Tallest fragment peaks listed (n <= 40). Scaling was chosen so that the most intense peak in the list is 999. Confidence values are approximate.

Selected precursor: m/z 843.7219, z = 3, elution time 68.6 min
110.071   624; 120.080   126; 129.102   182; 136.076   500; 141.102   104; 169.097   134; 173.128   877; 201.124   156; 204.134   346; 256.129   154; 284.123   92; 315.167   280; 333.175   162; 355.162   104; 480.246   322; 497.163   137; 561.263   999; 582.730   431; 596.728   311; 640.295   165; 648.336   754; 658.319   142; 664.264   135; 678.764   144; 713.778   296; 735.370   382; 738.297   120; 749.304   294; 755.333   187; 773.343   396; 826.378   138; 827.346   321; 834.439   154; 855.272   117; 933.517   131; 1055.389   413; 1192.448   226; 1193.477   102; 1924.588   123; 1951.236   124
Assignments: {"y2": 204.134, "y3": 333.175, "y4": 480.246, "y6": 648.336, "y7": 735.370, "y8": 834.439, "y9": 933.517, "b2": 201.124, "b9": 1055.389, "b10": 1192.448, "b10^2": 596.728, "b12^2": 713.778, "b13^2": 749.304, "y1-H2O": 129.102, "y3-H2O": 315.167, "a2": 173.128, "internal-PA-CO": 141.102, "internal-PA": 169.097, "internal-SPA": 256.129, "internal-DHED": 497.163, "immonium H": 110.071, "immonium F": 120.080, "immonium Y": 136.076}
Best hit: TVDQDHEDDHYAAVVVSPAFEGK
Assignment confidence: very high
Other contenders: none close
Modified residues: none; Formula: C110H161N29O40; Calculated mass: 2528.1456 Da; Mass error: -0.7 ppm; Share of listed intensity explained: 65%; Residues the ladder does not order: T1-V2, D3-D9, Y11-A12, P18-A19, G22-K23

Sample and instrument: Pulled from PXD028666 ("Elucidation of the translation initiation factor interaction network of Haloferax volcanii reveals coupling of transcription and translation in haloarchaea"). Sampled organism(s): Haloferax volcanii. Experimental condition: material: cytoplasmic extract, nickel affinity eluate; extract: His6-tag co-affinity isolation, tryptic digest. The proteins had been digested by trypsin. These are HCD spectra acquired on LTQ Orbitrap Velos.